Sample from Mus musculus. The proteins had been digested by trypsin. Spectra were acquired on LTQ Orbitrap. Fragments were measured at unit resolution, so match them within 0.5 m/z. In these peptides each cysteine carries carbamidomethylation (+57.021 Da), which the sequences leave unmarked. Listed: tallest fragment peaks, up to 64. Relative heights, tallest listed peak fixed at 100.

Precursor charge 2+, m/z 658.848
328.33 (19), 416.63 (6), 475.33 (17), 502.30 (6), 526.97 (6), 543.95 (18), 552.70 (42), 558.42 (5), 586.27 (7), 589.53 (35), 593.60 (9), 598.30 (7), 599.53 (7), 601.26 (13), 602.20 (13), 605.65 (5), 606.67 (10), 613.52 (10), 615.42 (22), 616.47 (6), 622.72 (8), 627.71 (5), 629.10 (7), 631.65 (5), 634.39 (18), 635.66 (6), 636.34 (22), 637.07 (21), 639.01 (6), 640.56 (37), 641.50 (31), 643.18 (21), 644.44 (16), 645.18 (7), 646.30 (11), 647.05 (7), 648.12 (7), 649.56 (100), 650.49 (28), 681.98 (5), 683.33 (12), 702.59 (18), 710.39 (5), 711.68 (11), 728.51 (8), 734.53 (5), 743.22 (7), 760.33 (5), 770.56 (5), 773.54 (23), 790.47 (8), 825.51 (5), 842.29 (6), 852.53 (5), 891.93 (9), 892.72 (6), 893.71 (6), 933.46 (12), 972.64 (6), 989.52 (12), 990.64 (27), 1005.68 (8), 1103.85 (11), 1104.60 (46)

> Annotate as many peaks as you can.
328.33 y2+, 475.33 y3+, 589.53 y4+, 702.59 y5+, 773.54 y6+, 933.46 y7+, 990.64 y8+, 1104.60 y9+, 552.70 y9++, 615.42 b6+, 728.51 b7+, 989.52 b9+, 598.30 b6-NH3+, 710.39 b7-H2O+, 825.51 b8-NH3+, 649.56 precursor-H2O++, 616.47 b6+ M+1

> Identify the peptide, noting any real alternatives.
LVNGCALNFFR[+6.0201] 0.99

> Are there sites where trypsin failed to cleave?
The peptide contains none.

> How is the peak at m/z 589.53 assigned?
Peak m/z 589.53 -> y4+: the last 4 residues (NFFR), charge 1+.